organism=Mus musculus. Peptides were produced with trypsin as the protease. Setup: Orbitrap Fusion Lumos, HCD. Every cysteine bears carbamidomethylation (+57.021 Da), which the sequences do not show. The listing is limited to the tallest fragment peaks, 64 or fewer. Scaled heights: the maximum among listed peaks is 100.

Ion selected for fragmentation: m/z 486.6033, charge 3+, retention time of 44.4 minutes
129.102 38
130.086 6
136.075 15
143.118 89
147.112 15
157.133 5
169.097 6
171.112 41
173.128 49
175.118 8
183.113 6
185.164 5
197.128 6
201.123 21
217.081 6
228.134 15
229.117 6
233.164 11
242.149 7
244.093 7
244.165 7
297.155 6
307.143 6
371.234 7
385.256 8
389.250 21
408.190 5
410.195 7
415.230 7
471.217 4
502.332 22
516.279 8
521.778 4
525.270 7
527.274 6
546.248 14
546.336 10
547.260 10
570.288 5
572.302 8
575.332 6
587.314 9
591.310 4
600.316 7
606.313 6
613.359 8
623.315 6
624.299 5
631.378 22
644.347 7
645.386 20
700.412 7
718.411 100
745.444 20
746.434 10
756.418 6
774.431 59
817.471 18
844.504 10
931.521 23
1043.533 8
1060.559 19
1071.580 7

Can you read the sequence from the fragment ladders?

The precursor ion at m/z 486.6033 carries charge 3+, so its neutral mass is 1456.788 Da.

y series, read from the C-terminus, beginning at water plus a proton (19.018):
y1 147.112: +128.094 = K
y(n) 389.250: +242.138 = a gap that fits E + L/I, or K + N (order open)
y(n) 502.332: +113.082 = L/I
y(n) 631.378: +129.046 = E
y(n) 718.411: +87.033 = S
y(n) 817.471: +99.060 = V
y(n) 931.521: +114.050 = N
y(n) 1060.559: +129.038 = E
Mass difference, last y ion to MH+: 397.24 = a stretch that the mass alone does not identify

b ions in order from the N-terminus, measured from a proton (1.007):
b2 171.112: +170.105 = a gap that fits A + V, or G + L/I (order open)
b3 242.149: +71.037 = A
b(n) 527.274: +285.125 = a gap that fits E + R (order open)

b 242.149 plus y 1060.559 differs from the neutral mass plus two protons by 156.09 = a gap that fits R, or G + V (order open)

Putting the steps together: <gap 170.105>A<gap 156.09>ENVSEL<gap 242.138>K. This is not a full sequence. L = Leu or Ile.

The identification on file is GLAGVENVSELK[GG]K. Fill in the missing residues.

GL weighs 170.106, for the gap of 170.105.
GV weighs 156.090, for the gap of 156.09.
K[GG] weighs 242.138, for the gap of 242.138.
Its calculated mass is 1456.789 Da, and the precursor gives 1456.788.

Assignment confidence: confident
Assignments:
y(1): 147.11
y(2): 389.25
y(3): 502.33
y(4): 631.38
y(5): 718.41
y(6): 817.47
y(7): 931.52
y(8): 1060.56
y(11)^2+: 644.35
b(2): 171.11
b(3): 242.15
b(6): 527.27
y(1)-H2O: 129.10
y(1)-NH3: 130.09
y(4)-H2O: 613.36
y(8)-NH3: 1043.53
y(8)-H2O^2+: 521.78
y(10)-NH3^2+: 600.32
b(7)-H2O: 623.32
b(7)-NH3: 624.30
a(2): 143.12
int(VE-CO): 201.12
int(SE): 217.08
int(AGV): 228.13
int(VE): 229.12
int(EN): 244.09
int(SELK[GG]): 572.30